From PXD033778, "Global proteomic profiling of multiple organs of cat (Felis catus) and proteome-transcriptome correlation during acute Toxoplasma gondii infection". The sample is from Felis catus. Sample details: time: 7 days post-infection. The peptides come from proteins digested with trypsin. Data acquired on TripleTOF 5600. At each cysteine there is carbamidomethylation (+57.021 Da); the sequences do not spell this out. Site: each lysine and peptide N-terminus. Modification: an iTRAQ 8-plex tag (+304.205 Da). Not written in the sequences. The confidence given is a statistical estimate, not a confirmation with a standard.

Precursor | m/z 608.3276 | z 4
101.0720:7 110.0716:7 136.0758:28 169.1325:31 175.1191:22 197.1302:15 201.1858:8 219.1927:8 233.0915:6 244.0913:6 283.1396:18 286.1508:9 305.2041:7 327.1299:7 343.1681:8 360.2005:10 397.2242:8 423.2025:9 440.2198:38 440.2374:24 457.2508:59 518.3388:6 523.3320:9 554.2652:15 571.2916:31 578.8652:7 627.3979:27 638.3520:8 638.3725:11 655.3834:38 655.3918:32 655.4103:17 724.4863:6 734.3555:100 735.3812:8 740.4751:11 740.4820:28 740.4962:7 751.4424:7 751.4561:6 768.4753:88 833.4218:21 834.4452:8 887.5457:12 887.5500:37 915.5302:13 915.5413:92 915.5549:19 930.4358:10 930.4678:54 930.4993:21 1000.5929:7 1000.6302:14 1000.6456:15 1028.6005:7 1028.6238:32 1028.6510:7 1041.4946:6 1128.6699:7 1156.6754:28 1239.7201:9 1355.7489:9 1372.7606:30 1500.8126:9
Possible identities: {"RGHLFLQTDQPVYNPGQR": "99%"}
Mods: only the fixed ones | Backbone bonds with an ion: 14 of 17 | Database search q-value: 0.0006 | Protein match: C4a anaphylatoxin (A0ABI7YU38) | Taxon: Felis catus | Observed mass: 2429.281 Da | Order not fixed by the main ion series: R1-G2, T8-D9, G16-Q17
Ion assignments: 175.1191 (y1), 360.2005 (y3), 457.2508 (y4), 571.2916 (y5), 286.1508 (y5++), 734.3555 (y6), 833.4218 (y7), 930.4678 (y8), 518.3388 (b2), 655.3918 (b3), 768.4753 (b4), 915.5413 (b5), 1028.6238 (b6), 1156.6754 (b7), 1372.7606 (b9), 1500.8126 (b10), 930.4993 (b13++), 343.1681 (y3-NH3), 440.2198 (y4-NH3), 554.2652 (y5-NH3), 1041.4946 (y9-NH3), 638.3725 (b3-NH3), 751.4561 (b4-NH3), 1239.7201 (b8-H2O), 1355.7489 (b9-NH3), 627.3979 (a3), 740.4820 (a4), 887.5500 (a5), 1000.6302 (a6), 244.0913 (internal DQ), 283.1396 (internal PGQ), 101.0720 (imm. Q), 110.0716 (imm. H), 136.0758 (imm. Y)